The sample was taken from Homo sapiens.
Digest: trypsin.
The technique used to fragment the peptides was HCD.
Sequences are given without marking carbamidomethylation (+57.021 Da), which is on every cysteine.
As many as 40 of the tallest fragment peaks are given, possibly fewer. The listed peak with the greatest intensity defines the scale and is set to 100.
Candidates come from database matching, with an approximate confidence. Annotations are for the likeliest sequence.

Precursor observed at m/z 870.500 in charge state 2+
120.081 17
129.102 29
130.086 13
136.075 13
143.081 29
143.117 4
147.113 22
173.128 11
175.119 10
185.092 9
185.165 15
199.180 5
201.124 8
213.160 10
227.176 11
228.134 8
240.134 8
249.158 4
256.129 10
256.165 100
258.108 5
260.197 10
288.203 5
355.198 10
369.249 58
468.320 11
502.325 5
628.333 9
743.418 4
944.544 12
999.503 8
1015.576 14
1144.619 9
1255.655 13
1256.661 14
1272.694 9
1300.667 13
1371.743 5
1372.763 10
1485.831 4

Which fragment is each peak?
y1 +K (147.113), y2 +I (260.197), y4 +EL (502.325), y8 (944.544), y9 +A (1015.576), y10 +E (1144.619), y11 +Q (1272.694), y12 +V (1371.743), b1 +(+43.01)-V (143.081), b2 +I (256.165), b3 +L (369.249), b4 +V (468.320), y1-H2O (129.102), y1-NH3 (130.086), y11-NH3 (1255.655), y11-NH3^2 (628.333), LV-CO internal (185.165), IL-CO internal (199.180), LV internal (213.160), IL internal (227.176), VQ internal (228.134), QE internal (258.108), y11-NH3 M+1 (1256.661)

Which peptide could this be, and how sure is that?
1. (+43.01)-VILVQEAGKQEELIK: confident, 99%

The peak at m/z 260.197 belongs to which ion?
You are looking at y2 at m/z 260.197, which corresponds to the last 2 residues (IK), charge 1+.